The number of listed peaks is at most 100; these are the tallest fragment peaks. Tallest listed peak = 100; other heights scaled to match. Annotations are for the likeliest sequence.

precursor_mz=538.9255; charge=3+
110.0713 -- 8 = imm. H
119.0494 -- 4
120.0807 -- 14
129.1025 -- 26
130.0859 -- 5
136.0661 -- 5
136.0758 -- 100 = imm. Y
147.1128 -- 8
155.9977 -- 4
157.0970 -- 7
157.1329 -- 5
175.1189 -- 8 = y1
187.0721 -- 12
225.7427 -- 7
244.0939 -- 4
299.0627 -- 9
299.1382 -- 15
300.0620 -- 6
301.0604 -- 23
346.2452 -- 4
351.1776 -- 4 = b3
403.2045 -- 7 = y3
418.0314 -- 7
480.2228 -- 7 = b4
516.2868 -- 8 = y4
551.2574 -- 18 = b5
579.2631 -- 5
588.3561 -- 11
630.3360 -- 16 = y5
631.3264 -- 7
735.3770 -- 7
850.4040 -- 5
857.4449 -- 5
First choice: VNHEAPSSYNLNNR, firm
Calculated mass: 1613.7546 Da; Precursor mass error: +0.0 ppm; Share of listed intensity explained: 46%; Bond coverage: 7 of 13; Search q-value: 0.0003

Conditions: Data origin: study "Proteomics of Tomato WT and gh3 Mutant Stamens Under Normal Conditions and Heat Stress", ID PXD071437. Species: Solanum lycopersicum. Sample conditions: strain: Micro-Tom; material: stamens from 10 mm floral buds. Enzyme: trypsin. Source instrument: Q Exactive.